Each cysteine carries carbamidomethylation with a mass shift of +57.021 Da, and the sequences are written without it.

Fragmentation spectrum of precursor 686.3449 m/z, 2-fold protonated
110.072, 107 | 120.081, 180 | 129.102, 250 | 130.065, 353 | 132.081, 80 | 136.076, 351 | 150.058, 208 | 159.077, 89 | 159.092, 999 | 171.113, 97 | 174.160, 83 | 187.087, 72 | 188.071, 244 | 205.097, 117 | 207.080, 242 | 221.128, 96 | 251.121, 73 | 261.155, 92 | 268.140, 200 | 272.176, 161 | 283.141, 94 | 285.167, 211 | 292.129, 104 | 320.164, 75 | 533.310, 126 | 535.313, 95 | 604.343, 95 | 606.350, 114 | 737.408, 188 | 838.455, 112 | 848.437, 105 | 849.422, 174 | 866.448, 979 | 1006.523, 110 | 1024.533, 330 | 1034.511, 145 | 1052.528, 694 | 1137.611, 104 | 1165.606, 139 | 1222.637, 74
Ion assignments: y1 150.058, y2 207.080, y3 320.164, b2 285.167, b7 737.408, b8 866.448, b9 1052.528, b10 1165.606, b11 1222.637, b2-NH3 268.140, b8-H2O 848.437, b8-NH3 849.422, b9-H2O 1034.511, a8 838.455, a9 1024.533, a10 1137.611, internal GL 171.113, internal PGQ 283.141, imm. W 159.092
Match: QRPGQGLEWIGM, 0.99
Chemical formula: C60H94N18O17S
Theoretical neutral mass: 1370.6765 Da
Precursor mass error: -0.9 ppm
Cleavages seen: 6 of 11
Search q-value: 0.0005
Precursor neutral mass: 1370.675 Da
Stretches of unproven order: Q1-R2, P3-L7

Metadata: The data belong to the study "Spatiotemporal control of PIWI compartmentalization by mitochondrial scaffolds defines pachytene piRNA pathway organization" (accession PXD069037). Sample source (organism): Mus musculus. The sample: material: testis; genotype: wild type; time: adult; extract: immunoprecipitate. Proteins were subjected to digestion with trypsin. Instrument: Q Exactive. The software merged each recognised isotope cluster into one peak at charge 1.